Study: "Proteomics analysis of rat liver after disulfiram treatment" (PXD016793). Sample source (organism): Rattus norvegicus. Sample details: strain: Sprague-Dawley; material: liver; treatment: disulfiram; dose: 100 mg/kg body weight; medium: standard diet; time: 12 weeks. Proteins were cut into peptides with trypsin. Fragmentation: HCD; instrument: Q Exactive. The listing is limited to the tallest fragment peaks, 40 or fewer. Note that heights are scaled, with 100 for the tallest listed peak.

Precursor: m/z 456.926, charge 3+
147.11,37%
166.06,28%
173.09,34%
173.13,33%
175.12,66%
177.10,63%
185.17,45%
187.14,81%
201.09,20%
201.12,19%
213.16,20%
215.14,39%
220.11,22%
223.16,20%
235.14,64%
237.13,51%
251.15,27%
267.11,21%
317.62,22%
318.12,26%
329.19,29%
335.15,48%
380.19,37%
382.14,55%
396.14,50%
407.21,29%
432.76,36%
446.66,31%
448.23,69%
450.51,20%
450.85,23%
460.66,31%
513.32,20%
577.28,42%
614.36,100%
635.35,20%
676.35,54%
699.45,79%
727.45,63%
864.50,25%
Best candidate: VYLEHITAIGPR [firm, 99%]
Elemental formula: C63H101N17O17 | Matched intensity: 29% | Bond coverage: 7 of 11 | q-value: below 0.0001
Fragment ions:
y1: 175.12
y3: 329.19
y5: 513.32
y6: 614.36
y7: 727.45
y8: 864.50
y8++: 432.76
y11++: 635.35
a2: 235.14
int. LEH: 380.19